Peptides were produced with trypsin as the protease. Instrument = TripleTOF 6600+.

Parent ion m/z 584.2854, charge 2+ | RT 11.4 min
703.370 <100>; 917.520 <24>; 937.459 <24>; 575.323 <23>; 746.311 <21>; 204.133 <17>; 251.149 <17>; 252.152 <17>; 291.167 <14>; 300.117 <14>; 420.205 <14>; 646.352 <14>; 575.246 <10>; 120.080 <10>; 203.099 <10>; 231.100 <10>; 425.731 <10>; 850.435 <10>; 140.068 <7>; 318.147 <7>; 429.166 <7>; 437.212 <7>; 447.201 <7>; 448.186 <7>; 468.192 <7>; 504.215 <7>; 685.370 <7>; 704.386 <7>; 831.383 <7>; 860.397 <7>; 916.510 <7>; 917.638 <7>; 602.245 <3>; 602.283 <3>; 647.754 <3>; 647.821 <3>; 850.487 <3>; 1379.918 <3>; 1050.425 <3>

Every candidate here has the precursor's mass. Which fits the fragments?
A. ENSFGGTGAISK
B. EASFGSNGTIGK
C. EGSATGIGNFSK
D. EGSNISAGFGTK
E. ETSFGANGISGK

E. Per candidate, the matched b and y ions number 0 for A, 1 for B, 0 for C, 0 for D and 9 for E.

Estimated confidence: 99%
Fragment assignments:
- y8, 703.370
- y10, 937.459
- y6, 575.323
- b8-H2O, 746.311
- y2, 204.133
- y3, 291.167
- b3-H2O, 300.117
- y7, 646.352
- b6-H2O, 575.246
- immonium F, 120.080
- a2, 203.099
- b2, 231.100
- y9^2+, 425.731
- y9, 850.435
- b5-H2O, 504.215
- y8-H2O, 685.370